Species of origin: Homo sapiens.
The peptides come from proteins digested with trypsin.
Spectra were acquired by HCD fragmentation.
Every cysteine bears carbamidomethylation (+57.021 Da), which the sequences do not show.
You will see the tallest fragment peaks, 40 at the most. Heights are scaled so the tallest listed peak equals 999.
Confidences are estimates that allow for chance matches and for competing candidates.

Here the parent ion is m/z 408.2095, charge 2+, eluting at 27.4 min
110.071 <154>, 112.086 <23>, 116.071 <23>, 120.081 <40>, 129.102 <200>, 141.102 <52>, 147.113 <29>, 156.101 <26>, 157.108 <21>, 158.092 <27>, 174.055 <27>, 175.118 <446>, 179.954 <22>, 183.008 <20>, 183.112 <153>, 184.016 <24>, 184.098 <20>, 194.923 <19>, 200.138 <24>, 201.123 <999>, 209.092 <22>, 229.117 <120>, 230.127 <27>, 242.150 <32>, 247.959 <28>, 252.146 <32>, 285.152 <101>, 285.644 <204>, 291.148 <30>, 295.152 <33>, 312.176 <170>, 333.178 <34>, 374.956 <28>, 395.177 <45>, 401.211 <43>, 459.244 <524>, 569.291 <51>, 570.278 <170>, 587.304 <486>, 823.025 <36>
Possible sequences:
#1 N[+0.9840]LQFHR (0.98)
Calculated mass: 814.4086 Da
Mass error: -5.1 ppm
Explained intensity: 77%
Protein: 4-hydroxyphenylpyruvate dioxygenase (HPD, P32754)
Organism: Homo sapiens
Stretches of unproven order: N1-L2
Explained peaks:
ion	m/z
immonium H	110.07
immonium R-17	112.09
immonium F	120.08
y1-18	157.11
y1-17	158.09
y1	175.12
a2	201.12
b2	229.12
LQ internal	242.15
y4-17^2	285.64
y2-17	295.15
y2	312.18
y3	459.24
y4-18	569.29
y4-17	570.28
y4	587.30